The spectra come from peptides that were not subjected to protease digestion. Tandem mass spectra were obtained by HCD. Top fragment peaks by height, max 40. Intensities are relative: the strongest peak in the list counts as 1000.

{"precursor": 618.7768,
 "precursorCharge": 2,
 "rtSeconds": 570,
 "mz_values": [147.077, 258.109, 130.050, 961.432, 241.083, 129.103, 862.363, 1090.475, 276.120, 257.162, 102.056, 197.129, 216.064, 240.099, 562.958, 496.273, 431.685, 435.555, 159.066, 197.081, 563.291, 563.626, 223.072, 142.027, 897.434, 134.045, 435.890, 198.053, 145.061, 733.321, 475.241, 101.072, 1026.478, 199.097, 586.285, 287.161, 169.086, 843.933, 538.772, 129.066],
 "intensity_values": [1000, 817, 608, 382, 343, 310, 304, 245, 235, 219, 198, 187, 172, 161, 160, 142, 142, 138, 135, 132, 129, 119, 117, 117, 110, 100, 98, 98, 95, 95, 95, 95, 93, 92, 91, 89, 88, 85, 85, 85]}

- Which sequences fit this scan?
  KEEAQM[Oxidation]EVEQ (confidence 0.99)

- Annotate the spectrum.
  m/z 147.077: y1
m/z 276.120: y2
m/z 586.285: b5
m/z 733.321: b6
m/z 862.363: b7
m/z 431.685: b7^2+
m/z 961.432: b8
m/z 1090.475: b9
m/z 129.066: y1-H2O
m/z 130.050: y1-NH3
m/z 258.109: y2-H2O
m/z 897.434: b8-CH4SO
m/z 1026.478: b9-CH4SO
m/z 101.072: immonium Q
m/z 102.056: immonium E

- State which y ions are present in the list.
  y1 and y2.